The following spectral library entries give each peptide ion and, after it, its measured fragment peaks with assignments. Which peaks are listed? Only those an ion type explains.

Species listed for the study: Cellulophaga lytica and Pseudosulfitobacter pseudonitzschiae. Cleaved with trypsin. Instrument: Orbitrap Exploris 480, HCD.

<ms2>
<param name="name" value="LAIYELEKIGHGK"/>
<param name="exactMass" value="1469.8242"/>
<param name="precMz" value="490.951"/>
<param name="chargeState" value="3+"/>
<x>129.1023 136.0756 157.1336 185.1285 204.1348 249.1600 265.1184 277.1544 293.1129 398.2154 406.1970 441.2646 477.2348 496.7813 505.7850 511.2994 587.3165 634.8527 639.3953 643.8583 670.3728 679.3784 750.4220 768.4374 881.5209 992.5530 1010.5627 1173.6222</x>
<RelativeIntensity>55 43 97 61 16 41 14 22 27 26 25 18 8 16 27 24 100 11 28 63 7 56 8 39 52 10 44 29</RelativeIntensity>
<label>"y1-H2O" "immonium Y" "a2" "b2" "y2" "internal IY-CO" "internal YE-CO" "internal IY" "internal YE" "y4" "internal IYE" "y8(2+)" "internal AIYE" "y9-H2O(2+)" "y9(2+)" "y5" "y10(2+)" "y11-H2O(2+)" "y6" "y11(2+)" "y12-H2O(2+)" "y12(2+)" "y7-H2O" "y7" "y8" "y9-H2O" "y9" "y10"</label>
</ms2>
Estimated confidence: 0.99